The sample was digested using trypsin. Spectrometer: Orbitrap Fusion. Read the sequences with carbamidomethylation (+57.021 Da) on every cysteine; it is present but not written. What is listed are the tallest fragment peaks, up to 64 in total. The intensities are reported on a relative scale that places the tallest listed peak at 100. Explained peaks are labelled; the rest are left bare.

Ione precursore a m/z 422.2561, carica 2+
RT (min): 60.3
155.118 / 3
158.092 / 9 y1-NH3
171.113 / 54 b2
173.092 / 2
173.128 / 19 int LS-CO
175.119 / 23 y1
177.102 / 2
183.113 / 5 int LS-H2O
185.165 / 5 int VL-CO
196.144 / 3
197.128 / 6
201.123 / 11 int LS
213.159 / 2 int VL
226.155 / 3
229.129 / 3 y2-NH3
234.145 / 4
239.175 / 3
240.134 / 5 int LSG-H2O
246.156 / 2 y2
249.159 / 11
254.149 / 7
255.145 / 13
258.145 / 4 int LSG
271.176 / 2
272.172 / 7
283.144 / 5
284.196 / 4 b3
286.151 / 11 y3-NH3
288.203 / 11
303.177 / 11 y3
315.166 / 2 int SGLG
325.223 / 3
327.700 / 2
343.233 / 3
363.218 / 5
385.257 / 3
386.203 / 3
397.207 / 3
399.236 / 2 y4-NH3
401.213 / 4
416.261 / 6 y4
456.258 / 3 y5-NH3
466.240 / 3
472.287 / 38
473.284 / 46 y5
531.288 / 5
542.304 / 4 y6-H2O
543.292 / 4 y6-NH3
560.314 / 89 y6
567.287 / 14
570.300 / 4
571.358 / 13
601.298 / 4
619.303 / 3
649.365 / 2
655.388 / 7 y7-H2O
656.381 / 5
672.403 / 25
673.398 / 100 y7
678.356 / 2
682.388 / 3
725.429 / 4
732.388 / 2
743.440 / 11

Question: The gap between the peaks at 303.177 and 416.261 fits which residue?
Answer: A residue mass of 113.084, that of leucine or isoleucine (L/I), matches the observed gap of 113.084.

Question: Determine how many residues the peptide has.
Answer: 9 residues in total.

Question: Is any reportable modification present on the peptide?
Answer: None to report.

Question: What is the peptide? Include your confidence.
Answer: AVLSGLGAR
Estimated confidence: 99%

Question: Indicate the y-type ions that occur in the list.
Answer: y1, y2, y3, y4, y5, y6 and y7.

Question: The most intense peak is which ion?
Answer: The identity of the m/z 673.398 peak is y7: the last 7 residues (LSGLGAR), charge 1+.

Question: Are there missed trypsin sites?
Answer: No.